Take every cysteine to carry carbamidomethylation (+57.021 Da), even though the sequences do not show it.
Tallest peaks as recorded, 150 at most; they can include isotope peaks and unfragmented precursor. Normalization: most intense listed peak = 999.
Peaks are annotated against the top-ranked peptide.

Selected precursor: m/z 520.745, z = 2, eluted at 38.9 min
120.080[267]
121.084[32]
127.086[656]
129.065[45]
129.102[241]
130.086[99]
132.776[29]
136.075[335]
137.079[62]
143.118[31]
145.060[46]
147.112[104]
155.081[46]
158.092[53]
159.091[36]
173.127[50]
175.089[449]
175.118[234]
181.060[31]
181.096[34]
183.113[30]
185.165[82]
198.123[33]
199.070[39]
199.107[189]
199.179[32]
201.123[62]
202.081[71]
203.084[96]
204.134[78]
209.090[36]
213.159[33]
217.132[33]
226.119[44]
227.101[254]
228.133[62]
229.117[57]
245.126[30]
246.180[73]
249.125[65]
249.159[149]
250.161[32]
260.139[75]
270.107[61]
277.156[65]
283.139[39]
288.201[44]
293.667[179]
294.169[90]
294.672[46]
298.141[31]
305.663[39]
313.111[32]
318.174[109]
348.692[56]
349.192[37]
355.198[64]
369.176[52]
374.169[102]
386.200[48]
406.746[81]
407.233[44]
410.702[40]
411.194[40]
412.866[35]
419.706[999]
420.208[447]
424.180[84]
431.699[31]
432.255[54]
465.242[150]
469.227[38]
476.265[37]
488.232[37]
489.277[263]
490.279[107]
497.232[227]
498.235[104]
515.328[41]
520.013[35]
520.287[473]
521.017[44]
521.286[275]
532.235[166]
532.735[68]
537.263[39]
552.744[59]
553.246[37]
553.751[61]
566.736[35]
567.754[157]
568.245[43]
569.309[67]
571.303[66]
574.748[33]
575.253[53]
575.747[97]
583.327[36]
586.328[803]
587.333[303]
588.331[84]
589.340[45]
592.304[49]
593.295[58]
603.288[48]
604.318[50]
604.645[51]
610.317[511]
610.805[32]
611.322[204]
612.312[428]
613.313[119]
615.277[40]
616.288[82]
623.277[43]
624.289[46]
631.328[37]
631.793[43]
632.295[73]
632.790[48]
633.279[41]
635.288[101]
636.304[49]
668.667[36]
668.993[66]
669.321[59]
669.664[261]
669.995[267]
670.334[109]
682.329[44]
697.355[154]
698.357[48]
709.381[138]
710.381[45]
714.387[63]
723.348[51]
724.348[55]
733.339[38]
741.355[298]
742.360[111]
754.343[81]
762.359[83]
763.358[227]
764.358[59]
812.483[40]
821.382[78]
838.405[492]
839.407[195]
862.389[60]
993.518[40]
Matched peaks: 419.71 = y7^2, 838.41 = y7, 175.09 = a2, 420.21 = y7^2 iso1, 612.31 = y5, 741.36 = y6, 120.08 = imm. F, 129.10 = y1-H2O, 839.41 = y7 iso1, 465.24 = y4, 613.31 = y5 iso1, 742.36 = y6 iso1, 318.17 = y3, 147.11 = y1, 374.17 = internal-PEF, 130.09 = y1-NH3, 203.08 = b2, 204.13 = y2, 821.38 = y7-NH3, 723.35 = y6-H2O, 410.70 = y7-H2O^2, 411.19 = y7-NH3^2, 121.08 = imm. F iso1
Putative peptide: AMPEFFNGK
P(correct): 99%
Mods: none
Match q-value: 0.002
Neutral mass: 1039.475 Da
Order taken from the database: A1-M2

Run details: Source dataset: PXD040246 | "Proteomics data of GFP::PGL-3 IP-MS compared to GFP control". Sample origin: Caenorhabditis elegans. Conditions of this sample: material: embryos; treatment: heat stress (26 °C); extract: GFP-Trap immunoprecipitation. The sample was digested using trypsin. Fragmentation was carried out by HCD, with Orbitrap Exploris 480 as the instrument.